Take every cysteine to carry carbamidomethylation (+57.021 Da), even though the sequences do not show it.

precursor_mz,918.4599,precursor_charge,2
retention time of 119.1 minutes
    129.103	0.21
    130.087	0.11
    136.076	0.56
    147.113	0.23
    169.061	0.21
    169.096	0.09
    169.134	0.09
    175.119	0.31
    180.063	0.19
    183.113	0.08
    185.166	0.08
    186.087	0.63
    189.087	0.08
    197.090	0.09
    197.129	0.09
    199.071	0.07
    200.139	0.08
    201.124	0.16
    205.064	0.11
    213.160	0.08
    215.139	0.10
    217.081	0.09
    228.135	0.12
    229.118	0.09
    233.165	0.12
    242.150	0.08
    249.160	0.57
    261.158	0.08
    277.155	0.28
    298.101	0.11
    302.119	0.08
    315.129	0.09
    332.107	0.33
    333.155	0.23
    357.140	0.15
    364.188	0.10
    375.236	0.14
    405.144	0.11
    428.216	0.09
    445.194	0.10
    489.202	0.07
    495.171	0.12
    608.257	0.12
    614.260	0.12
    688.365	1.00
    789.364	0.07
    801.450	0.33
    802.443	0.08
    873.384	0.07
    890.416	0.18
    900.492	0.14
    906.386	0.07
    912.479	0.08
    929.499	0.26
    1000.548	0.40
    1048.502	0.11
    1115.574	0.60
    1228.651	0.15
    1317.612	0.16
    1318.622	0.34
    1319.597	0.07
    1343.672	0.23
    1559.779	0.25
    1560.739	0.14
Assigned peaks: immonium Y at 136.076, y1 at 175.119, internal-LS-H2O at 183.113, internal-SE-CO at 189.087, internal-SE-H2O at 199.071, internal-LS at 201.124, internal-SE at 217.081, internal-DI at 229.118, internal-QL at 242.150, a2 at 249.160, b2 at 277.155, internal-DAQ at 315.129, internal-SED at 332.107, b3 at 364.188, y3 at 375.236, internal-IDAQ at 428.216, internal-SEDI at 445.194, internal-YSED at 495.171, b5 at 608.257, y6 at 688.365, y7 at 801.450, y8-NH3 at 912.479, y8 at 929.499, y9 at 1000.548, y10 at 1115.574, y11 at 1228.651, y12 at 1343.672
Proposed peptides:
1. IYSEDIDAQLPSELSR (99%)
Modifications: none; Calculated mass: 1834.8949 Da; Error: +5.6 ppm; Explained intensity: 55%; Backbone bonds with an ion: 11 of 15; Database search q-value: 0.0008; Species: Caenorhabditis elegans; Neutral mass: 1834.905 Da

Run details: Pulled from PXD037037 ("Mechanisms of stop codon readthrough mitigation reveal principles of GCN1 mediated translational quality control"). The study's record names Caenorhabditis elegans and Homo sapiens. Proteins were proteolysed with trypsin. The measurements used Q Exactive HF as the mass spectrometer and HCD for fragmentation.